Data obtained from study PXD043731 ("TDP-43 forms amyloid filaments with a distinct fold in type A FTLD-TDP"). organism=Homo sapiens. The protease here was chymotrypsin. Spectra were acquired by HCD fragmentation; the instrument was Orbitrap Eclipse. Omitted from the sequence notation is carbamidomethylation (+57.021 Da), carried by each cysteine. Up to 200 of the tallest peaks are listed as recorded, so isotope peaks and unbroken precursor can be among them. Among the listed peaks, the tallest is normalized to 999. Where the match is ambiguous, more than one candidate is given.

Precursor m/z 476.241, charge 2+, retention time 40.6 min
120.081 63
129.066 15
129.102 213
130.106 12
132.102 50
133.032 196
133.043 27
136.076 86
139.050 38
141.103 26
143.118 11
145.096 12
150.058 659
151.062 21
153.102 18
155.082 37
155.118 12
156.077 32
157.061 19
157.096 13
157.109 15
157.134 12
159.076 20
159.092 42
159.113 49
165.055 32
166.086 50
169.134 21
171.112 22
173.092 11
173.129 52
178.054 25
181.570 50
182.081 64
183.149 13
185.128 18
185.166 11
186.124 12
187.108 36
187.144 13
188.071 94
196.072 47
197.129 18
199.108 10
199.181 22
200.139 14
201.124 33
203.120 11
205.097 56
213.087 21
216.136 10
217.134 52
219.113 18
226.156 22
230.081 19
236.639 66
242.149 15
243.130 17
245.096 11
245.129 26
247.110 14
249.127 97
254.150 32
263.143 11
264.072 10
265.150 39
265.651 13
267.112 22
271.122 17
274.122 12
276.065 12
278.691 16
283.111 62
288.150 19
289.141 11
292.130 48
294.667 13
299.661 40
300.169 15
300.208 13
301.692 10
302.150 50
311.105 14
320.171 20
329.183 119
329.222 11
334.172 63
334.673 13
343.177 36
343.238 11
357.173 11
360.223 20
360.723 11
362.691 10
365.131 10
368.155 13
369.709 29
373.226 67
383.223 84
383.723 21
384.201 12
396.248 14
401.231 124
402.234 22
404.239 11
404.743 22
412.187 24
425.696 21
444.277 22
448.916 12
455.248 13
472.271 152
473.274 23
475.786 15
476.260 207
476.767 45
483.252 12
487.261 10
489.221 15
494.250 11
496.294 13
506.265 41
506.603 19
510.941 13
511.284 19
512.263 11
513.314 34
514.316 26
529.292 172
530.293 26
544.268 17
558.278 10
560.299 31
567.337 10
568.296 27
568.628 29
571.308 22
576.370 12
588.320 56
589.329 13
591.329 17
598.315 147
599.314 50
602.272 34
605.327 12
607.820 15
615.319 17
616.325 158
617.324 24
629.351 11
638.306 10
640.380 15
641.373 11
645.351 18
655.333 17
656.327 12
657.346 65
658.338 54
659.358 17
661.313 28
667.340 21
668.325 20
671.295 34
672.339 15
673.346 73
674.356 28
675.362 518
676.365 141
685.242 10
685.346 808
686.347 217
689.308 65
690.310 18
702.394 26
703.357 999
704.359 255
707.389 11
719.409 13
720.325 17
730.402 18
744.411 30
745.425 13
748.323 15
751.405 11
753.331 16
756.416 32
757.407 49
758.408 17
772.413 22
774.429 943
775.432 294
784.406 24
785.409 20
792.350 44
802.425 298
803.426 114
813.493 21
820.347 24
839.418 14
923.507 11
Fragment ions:
  129.066 int. AG
  150.058 y1
  151.062 y1 isotope
  157.134 int. LA-CO
  159.113 int. SV-CO
  185.128 int. LA
  187.108 int. SV
  236.639 b4++
  242.149 int. LAG
  249.127 y2
  265.150 b5++
  265.651 b5++ isotope
  271.122 b2-NH3
  288.150 b2
  299.661 b6-H2O++
  329.183 int. LAGS
  343.177 b7-H2O++
  383.223 b3-H2O
  401.231 b3
  402.234 b3 isotope
  444.277 a4
  455.248 b4-NH3
  472.271 b4
  473.274 b4 isotope
  511.284 b5-H2O
  512.263 b5-NH3
  529.292 b5
  530.293 b5 isotope
  598.315 b6-H2O
  599.314 b6-H2O isotope
  616.325 b6
  617.324 b6 isotope
  675.362 a7
  676.365 a7 isotope
  685.346 b7-H2O
  686.347 b7-H2O isotope
  703.357 b7
  704.359 b7 isotope
  774.429 a8
  775.432 a8 isotope
  802.425 b8
  803.426 b8 isotope
Sequence: RMLAGSSVM
Posterior probability: 99%
Not ruled out: none close
Mods: none; Molecular formula: C38H70N12O12S2; Calculated mass: 950.4678 Da; Bond coverage: 7 of 8; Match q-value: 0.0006; Measured neutral mass: 950.467 Da; Specificity: one end was not made by the enzyme; Residues the ladder does not order: R1-M2